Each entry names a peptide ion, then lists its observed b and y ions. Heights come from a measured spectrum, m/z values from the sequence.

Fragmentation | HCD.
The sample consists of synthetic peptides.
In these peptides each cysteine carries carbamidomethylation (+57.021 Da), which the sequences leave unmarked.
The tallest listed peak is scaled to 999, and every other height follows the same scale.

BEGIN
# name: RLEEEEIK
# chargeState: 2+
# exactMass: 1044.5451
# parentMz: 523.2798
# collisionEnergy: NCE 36
147.113 [400] y1
260.197 [240] y2
270.192 [30] b2
389.239 [10] y3
399.235 [60] b3
518.282 [20] y4
528.278 [150] b4
657.320 [360] b5
786.363 [999] b6
899.447 [100] b7
END

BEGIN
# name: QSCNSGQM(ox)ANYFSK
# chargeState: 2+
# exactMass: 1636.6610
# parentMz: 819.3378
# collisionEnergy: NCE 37
147.113 [340] y1
216.098 [170] b2
234.145 [999] y2
376.129 [110] b3
381.213 [629] y3
490.171 [40] b4
544.277 [420] y4
634.225 [40] b6
658.320 [260] y5
729.357 [310] y6
876.392 [110] y7
1061.472 [90] y9
1148.504 [50] y10
1262.547 [20] y11
END

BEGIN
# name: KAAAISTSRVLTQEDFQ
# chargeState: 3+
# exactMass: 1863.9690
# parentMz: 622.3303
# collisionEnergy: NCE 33
147.076 [999] y1
200.139 [60] b2
271.176 [60] b3
294.145 [220] y2
342.214 [100] b4
443.759 [60] b9²⁺
455.298 [110] b5
493.293 [60] b10²⁺
542.330 [20] b6
549.835 [130] b11²⁺
600.359 [80] b12²⁺
664.388 [100] b13²⁺
728.910 [60] b14²⁺
786.423 [430] b15²⁺
859.957 [40] b16²⁺
886.510 [20] b9
985.579 [10] b10
1098.663 [30] b11
END

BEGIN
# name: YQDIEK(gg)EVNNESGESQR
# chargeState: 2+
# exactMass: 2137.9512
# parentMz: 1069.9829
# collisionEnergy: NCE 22
175.119 [130] y1
292.129 [100] b2
303.178 [60] y2
390.210 [260] y3
407.156 [170] b3
519.252 [40] y4
520.240 [140] b4
576.274 [180] y5
649.283 [150] b5
663.306 [350] y6
745.845 [70] y12²⁺
792.348 [180] y7
810.366 [90] y13²⁺
866.908 [220] y14²⁺
891.421 [320] b6
906.391 [280] y8
924.422 [629] y15²⁺
1020.434 [999] y9
1119.532 [869] b8
1233.575 [180] b9
1248.545 [410] y11
1347.618 [80] b10
1476.660 [140] b11
1490.683 [220] y12
1563.692 [60] b12
1619.726 [190] y13
1620.714 [70] b13
1749.756 [90] b14
END

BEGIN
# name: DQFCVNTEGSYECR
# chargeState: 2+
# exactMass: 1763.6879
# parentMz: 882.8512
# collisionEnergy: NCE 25
175.119 [90] y1
244.093 [789] b2
335.150 [190] y2
391.161 [360] b3
464.192 [140] y3
551.192 [270] b4
627.255 [170] y4
650.260 [220] b5
687.774 [50] y11²⁺
714.288 [120] y5
761.308 [250] y12²⁺
764.303 [40] b6
771.309 [709] y6
865.351 [150] b7
900.352 [400] y7
994.393 [40] b8
1001.399 [440] y8
1115.442 [999] y9
1214.511 [480] y10
1374.541 [310] y11
1521.610 [80] y12
END

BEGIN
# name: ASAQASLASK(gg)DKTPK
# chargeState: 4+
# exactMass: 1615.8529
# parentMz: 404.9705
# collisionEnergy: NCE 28
147.113 [40] y1
159.076 [170] b2
230.114 [20] b3
244.166 [260] y2
345.213 [70] y3
358.172 [190] b4
367.880 [20] y9³⁺
415.740 [60] y6²⁺
429.209 [100] b5
459.256 [410] y7²⁺
463.256 [10] y12³⁺
473.308 [70] y4
494.775 [999] y8²⁺
516.241 [90] b6
551.317 [400] y9²⁺
588.335 [80] y5
594.833 [220] y10²⁺
629.325 [40] b7
630.351 [240] y11²⁺
694.381 [50] y12²⁺
830.473 [30] y6
917.505 [80] y7
988.542 [50] y8
END

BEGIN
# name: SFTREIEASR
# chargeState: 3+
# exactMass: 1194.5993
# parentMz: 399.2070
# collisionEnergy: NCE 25
175.119 [30] y1
235.108 [40] b2
262.151 [20] y2
333.188 [120] y3
430.733 [40] y7²⁺
462.231 [150] y4
481.257 [999] y8²⁺
554.791 [150] y9²⁺
575.315 [20] y5
621.299 [60] b5
704.357 [20] y6
734.383 [20] b6
END

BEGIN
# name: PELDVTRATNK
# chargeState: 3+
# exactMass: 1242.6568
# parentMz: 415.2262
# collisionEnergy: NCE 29
147.113 [190] y1
227.103 [569] b2
261.156 [80] y2
340.187 [50] b3
362.203 [20] y3
395.233 [330] y7²⁺
406.219 [70] b7²⁺
433.241 [30] y4
441.738 [20] b8²⁺
452.746 [290] y8²⁺
455.214 [190] b4
492.261 [90] b9²⁺
509.288 [999] y9²⁺
549.283 [60] b10²⁺
554.282 [60] b5
573.809 [739] y10²⁺
589.342 [50] y5
690.389 [170] y6
789.458 [120] y7
904.485 [300] y8
END

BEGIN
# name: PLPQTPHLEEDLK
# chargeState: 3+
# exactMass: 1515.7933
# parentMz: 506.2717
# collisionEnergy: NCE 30
147.113 [220] y1
211.144 [360] b2
260.197 [500] y2
375.224 [30] y3
386.211 [20] b7²⁺
442.230 [60] y7²⁺
490.756 [80] y8²⁺
504.266 [50] y4
541.280 [60] y9²⁺
571.796 [10] b10²⁺
605.309 [70] y10²⁺
629.309 [10] b11²⁺
633.309 [90] y5
653.836 [999] y11²⁺
710.378 [70] y12²⁺
746.393 [100] y6
883.452 [80] y7
980.505 [350] y8
1081.552 [160] y9
1209.611 [20] y10
END

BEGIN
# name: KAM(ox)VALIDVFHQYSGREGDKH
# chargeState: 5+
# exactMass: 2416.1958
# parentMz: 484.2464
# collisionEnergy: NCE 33
156.077 [999] y1
174.091 [30] b3²⁺
200.139 [20] b2
259.144 [60] b5²⁺
284.172 [100] y2
347.175 [110] b3
438.538 [90] y11³⁺
443.212 [10] y8²⁺
446.243 [310] b4
487.560 [90] y12³⁺
517.280 [240] b5
520.583 [50] y13³⁺
524.744 [30] y9²⁺
558.925 [170] y14³⁺
588.773 [70] y10²⁺
596.620 [80] y15³⁺
630.364 [180] b6
634.315 [20] y16³⁺
657.303 [100] y11²⁺
730.837 [60] y12²⁺
780.371 [20] y13²⁺
837.885 [60] y14²⁺
885.417 [20] y8
894.427 [30] y15²⁺
1048.481 [30] y9
1176.539 [10] y10
END

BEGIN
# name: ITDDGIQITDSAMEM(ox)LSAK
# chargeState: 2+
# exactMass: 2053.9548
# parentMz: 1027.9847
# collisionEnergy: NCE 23
305.182 [250] y3
502.214 [250] b5
615.298 [500] b6
743.357 [375] b7
856.441 [500] b8
983.454 [250] y9
1098.481 [250] y10
1199.528 [999] y11
1312.612 [375] y12
1440.671 [375] y13
END

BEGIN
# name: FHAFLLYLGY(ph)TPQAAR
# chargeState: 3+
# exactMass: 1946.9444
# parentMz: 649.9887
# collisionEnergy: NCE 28
175.119 [70] y1
246.156 [60] y2
271.656 [150] y5²⁺
285.135 [70] b2
317.193 [130] y3
322.180 [70] y6²⁺
356.172 [70] b3
445.252 [60] y4
446.739 [30] b7²⁺
472.205 [40] y8²⁺
503.240 [20] b4
528.747 [180] y9²⁺
542.305 [609] y5
616.324 [200] b5
643.352 [200] y6
729.408 [589] b6
886.382 [230] y7
892.472 [519] b7
943.403 [999] y8
1005.556 [90] b8
1056.487 [200] y9
1219.551 [20] y10
END

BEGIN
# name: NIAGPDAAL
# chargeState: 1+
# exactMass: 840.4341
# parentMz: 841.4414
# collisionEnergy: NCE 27
228.134 [180] b2
299.171 [140] b3
356.193 [80] b4
453.246 [20] b5
486.256 [869] y5
543.277 [969] y6
568.273 [80] b6
614.314 [999] y7
639.310 [400] b7
710.347 [639] b8
727.398 [70] y8
END

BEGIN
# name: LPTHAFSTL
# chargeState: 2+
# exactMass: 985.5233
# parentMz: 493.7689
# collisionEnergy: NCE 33
132.102 [999] y1
211.144 [90] b2
233.150 [599] y2
260.648 [30] b5²⁺
312.192 [10] b3
320.182 [280] y3
334.182 [50] b6²⁺
377.698 [30] b7²⁺
428.222 [30] b8²⁺
437.227 [80] y8²⁺
449.251 [180] b4
520.288 [420] b5
538.287 [20] y5
667.356 [350] b6
675.346 [60] y6
754.388 [190] b7
776.394 [60] y7
855.436 [110] b8
873.446 [190] y8
END